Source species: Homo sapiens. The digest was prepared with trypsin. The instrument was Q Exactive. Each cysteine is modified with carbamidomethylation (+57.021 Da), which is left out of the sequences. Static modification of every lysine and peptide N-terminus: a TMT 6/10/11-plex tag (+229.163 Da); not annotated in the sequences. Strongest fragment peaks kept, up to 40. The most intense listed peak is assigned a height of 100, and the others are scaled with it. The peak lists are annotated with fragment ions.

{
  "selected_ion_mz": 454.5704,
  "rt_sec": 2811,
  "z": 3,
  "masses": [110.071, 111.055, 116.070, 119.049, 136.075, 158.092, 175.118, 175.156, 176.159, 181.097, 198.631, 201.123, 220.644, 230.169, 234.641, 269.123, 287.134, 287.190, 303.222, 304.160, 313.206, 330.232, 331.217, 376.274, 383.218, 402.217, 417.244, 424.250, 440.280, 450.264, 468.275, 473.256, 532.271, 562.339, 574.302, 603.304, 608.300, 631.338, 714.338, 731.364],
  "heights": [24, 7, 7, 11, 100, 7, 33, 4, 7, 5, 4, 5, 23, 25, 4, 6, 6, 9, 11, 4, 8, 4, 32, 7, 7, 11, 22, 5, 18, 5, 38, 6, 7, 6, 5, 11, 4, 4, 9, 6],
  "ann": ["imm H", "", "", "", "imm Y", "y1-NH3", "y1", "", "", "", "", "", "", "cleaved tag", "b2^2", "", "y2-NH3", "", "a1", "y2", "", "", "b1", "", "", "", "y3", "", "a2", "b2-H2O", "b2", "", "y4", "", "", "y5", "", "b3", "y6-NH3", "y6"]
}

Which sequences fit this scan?
  THYQADIER: 99%

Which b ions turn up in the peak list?
b1, b2 and b3.

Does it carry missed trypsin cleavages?
Zero missed sites.

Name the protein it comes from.
Fatty acid CoA ligase Acsl3 (ACSL3, O95573), residues 707 to 715.

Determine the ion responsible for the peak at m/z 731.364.
You are looking at y6 at m/z 731.364, which corresponds to the last 6 residues (QADIER), charge 1+.